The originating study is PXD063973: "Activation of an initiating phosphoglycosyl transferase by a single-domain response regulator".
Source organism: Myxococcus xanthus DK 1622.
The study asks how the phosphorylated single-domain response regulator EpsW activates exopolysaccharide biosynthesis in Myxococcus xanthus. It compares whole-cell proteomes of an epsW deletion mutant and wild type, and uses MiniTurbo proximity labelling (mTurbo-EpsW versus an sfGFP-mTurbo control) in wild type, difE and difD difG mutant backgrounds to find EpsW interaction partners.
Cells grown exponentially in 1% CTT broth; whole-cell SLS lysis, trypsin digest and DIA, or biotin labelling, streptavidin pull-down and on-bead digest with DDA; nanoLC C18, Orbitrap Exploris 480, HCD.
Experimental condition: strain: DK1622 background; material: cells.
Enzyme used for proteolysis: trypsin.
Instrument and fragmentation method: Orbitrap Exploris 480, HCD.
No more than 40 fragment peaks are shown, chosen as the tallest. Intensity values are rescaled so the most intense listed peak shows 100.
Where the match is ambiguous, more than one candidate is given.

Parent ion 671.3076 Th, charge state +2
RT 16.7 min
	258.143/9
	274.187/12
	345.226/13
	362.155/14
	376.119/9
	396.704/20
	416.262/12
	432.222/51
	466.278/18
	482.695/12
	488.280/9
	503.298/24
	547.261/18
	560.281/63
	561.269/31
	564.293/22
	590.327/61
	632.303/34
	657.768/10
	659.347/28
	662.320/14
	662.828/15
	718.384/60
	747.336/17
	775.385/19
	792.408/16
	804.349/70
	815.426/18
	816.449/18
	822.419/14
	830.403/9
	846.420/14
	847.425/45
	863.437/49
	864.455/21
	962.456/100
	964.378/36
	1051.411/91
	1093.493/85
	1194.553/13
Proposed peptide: FTMDEQSSAAVR (prob. 99%)
Modifications: none; Elemental formula: C55H88N16O21S; Theoretical neutral mass: 1340.6031 Da; Precursor mass error: -1.8 ppm; Share of listed intensity explained: 47%; Bond coverage: 10 of 11; Protein match: Valine--tRNA ligase (valS, Q1D3Z2); Protein positions: 149-160; Taxon: Myxococcus xanthus; Order taken from the database: V11-R12
Peak annotations:
- y2, 274.187
- y3, 345.226
- b3-H2O, 362.155
- MDE internal, 376.119
- y4, 416.262
- y5, 503.298
- y10^2, 547.261
- y6, 590.327
- y7, 718.384
- y8-NH3, 830.403
- y8, 847.425
- y9, 962.456
- b10-NH3, 1051.411
- y10, 1093.493
- y11, 1194.553